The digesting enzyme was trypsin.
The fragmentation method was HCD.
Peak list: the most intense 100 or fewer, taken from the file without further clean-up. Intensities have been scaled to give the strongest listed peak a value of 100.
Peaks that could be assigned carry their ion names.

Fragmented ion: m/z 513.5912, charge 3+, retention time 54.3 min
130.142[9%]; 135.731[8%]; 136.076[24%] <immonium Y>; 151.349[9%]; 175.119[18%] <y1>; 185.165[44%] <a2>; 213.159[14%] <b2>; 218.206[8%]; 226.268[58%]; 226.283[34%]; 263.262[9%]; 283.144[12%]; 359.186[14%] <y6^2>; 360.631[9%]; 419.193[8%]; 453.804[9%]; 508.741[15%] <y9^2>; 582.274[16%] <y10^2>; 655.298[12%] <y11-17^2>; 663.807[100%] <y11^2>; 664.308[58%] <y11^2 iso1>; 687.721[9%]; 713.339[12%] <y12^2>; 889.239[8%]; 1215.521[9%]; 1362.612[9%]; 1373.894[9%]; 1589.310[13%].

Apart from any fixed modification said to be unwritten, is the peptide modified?
None.

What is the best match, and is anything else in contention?
LVYFSPDRDEAAR
P(correct): 99%

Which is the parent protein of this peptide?
pantothenate kinase (CHLRE_13g591400v5, A0A2K3D138, Chlamydomonas reinhardtii), residues 65 to 77.

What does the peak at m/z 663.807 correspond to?
The annotation at m/z 663.807 is y11^2, which stands for the last 11 residues (YFSPDRDEAAR), charge 2+.